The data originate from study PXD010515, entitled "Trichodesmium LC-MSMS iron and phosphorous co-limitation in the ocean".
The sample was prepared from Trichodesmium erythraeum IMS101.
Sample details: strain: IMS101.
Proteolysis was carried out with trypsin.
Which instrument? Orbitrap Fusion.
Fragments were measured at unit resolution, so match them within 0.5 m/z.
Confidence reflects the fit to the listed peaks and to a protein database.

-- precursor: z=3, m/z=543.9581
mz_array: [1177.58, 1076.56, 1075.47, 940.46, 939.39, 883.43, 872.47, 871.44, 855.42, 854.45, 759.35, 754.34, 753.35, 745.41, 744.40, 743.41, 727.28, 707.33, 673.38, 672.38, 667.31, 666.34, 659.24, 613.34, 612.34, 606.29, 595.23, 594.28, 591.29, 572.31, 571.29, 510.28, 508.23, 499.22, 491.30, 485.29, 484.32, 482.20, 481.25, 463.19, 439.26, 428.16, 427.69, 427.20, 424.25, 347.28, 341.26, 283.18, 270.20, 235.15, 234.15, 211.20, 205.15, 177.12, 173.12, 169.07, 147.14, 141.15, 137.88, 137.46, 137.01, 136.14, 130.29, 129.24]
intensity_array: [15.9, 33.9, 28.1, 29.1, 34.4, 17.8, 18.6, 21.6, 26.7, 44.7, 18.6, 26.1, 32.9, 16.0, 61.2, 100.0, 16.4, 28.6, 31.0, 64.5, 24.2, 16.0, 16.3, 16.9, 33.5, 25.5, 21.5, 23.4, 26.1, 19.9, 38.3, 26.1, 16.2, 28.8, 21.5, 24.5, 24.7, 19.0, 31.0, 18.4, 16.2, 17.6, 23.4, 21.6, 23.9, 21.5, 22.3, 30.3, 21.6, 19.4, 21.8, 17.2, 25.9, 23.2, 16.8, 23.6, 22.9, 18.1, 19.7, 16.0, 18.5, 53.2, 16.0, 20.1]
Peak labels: y1 147.14; y2 234.15; y3 347.28; y4 484.32; y5 571.29; y6 672.38; y7 743.41; y8 871.44; y10 1075.47; b2 211.20; b7 612.34; b7-H2O 594.28; b8 or y15++ 759.35; b7 13C 613.34; y6 13C 673.38; y7 13C 744.40
ID: IPATATGFQATSHLSK [confident]
Modified residues: none
Molecular formula: C72H116N20O23
Calculated mass: 1628.8522 Da
Precursor error: +0.2 ppm
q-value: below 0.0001
From protein: Transaldolase (Tery_0519, Q118V2)
Precursor neutral mass: 1628.852 Da
Residues the ladder does not order: I1-P2, A3-T6